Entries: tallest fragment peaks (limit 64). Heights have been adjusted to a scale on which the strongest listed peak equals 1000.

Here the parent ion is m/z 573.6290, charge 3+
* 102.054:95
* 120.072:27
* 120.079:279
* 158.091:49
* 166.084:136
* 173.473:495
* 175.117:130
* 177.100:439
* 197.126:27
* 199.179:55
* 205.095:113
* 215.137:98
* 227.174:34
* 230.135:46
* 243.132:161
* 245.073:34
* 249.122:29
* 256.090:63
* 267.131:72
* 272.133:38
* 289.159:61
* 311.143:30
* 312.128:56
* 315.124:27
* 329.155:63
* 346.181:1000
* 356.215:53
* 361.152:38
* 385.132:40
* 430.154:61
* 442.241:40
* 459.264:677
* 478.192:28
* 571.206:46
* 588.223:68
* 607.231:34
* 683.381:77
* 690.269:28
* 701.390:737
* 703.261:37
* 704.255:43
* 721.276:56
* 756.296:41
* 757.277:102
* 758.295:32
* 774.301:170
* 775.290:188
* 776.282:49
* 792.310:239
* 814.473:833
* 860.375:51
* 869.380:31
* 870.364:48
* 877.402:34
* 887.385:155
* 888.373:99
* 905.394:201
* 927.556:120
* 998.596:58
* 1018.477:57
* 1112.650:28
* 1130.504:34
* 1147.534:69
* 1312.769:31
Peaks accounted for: 175.117: y1 +R | 289.159: y2 +N | 346.181: y3 +G | 459.264: y4 +L | 230.135: y4++ | 701.390: y6 +EL | 814.473: y7 +I | 927.556: y8 +I | 998.596: y9 +A | 205.095: b2 +GF | 478.192: b5 +GTD | 607.231: b6 +E | 721.276: b7 +N | 792.310: b8 +A | 905.394: b9 +I | 1018.477: b10 +I | 158.091: y1-NH3 | 272.133: y2-NH3 | 329.155: y3-NH3 | 442.241: y4-NH3 | 683.381: y6-H2O | 703.261: b7-H2O | 704.255: b7-NH3 | 774.301: b8-H2O | 775.290: b8-NH3 | 887.385: b9-H2O | 888.373: b9-NH3 | 1130.504: b11-NH3 | 177.100: a2 | 877.402: a9 | 199.179: II-CO internal | 215.137: IE-CO internal | 227.174: II internal | 243.132: IE internal | 245.073: DE internal | 356.215: IIE internal | 430.154: DENA internal | 102.054: immonium E | 120.079: immonium F
Plausible peptides: {"GFGTDENAIIELLGNR": "99%"}
Modifications: none
Chemical formula: C74H119N21O26
Monoisotopic mass: 1717.8635 Da
Explained intensity: 80%
Backbone bonds with an ion: 11 of 15
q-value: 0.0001
Observed mass: 1717.865 Da

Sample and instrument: Organism: Labeo rohita. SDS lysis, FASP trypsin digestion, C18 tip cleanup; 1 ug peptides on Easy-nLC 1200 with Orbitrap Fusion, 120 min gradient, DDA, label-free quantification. Peptides were generated by digestion with trypsin. Peptides were fragmented with HCD and the spectra were recorded on Orbitrap Fusion.